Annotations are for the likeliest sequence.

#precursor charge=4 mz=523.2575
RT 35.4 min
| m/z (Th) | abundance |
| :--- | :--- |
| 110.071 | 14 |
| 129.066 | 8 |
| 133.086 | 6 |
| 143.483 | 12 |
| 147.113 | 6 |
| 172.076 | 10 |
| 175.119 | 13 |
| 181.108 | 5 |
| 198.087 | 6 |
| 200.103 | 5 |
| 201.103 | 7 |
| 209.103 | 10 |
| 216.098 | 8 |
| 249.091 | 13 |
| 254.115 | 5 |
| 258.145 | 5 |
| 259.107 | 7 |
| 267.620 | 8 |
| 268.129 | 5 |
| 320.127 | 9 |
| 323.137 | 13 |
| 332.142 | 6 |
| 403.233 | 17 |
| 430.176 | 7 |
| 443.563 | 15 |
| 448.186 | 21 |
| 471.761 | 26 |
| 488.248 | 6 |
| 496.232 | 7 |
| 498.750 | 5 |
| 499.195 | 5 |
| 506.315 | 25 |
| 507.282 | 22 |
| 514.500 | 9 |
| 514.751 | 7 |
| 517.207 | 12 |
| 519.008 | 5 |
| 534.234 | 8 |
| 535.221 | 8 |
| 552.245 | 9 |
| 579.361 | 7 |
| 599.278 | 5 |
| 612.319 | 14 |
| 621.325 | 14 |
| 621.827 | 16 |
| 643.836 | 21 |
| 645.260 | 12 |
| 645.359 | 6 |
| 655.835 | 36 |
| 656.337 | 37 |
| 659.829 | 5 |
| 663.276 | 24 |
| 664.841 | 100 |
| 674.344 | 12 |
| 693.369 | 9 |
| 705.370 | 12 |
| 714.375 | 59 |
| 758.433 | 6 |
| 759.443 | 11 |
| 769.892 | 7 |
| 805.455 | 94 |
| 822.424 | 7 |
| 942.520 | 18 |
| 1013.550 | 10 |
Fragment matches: none
Shortlist: no reliable match
Observed mass: 2089.001 Da

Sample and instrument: The sample derives from Caenorhabditis elegans. The sample: treatment: BS3 cross-linking; dose: 0.5 mM BS3; extract: in-gel trypsin digest of cross-linked bands. The digest was prepared with trypsin. Instrument of acquisition: Orbitrap Ascend.